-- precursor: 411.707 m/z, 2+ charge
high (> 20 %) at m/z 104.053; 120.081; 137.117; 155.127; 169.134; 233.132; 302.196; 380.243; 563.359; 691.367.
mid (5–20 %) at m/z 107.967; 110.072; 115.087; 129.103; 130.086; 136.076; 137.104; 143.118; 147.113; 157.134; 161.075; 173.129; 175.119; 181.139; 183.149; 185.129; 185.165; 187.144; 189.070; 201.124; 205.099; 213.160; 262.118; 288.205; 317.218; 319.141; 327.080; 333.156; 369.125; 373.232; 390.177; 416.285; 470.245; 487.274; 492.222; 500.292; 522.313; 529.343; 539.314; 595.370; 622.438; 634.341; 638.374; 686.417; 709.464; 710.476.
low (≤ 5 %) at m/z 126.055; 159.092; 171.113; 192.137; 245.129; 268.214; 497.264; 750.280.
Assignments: 155.127 y1, 302.196 y2, 373.232 y3, 487.274 y4, 634.341 y5, 691.367 y6, 189.070 b2, 137.117 y1-H2O, 470.245 y4-NH3, 161.075 a2, 319.141 internal GFN, 333.156 internal FNA, 390.177 internal GFNA, 104.053 imm(M), 120.081 imm(F)
Sequence: MGFNAFK(+8.01)
Estimated probability: 0.99
Mods: a heavy SILAC label on K7; Explained intensity: 46%; Cleavages seen: 6 of 6; Protein: Grancalcin (GCA, P28676); Protein positions: 109-115; Protein's organism: Homo sapiens; Measured neutral mass: 821.399 Da; Order not shown by the fragments: none

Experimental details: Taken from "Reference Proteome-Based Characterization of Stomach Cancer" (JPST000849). The biological source of the sample is Homo sapiens. Sample details: strain: SNU-1; material: cells; health: stomach cancer; fraction: fraction 7. Digest: trypsin. The instrument in this experiment was Q Exactive; ions were fragmented by HCD.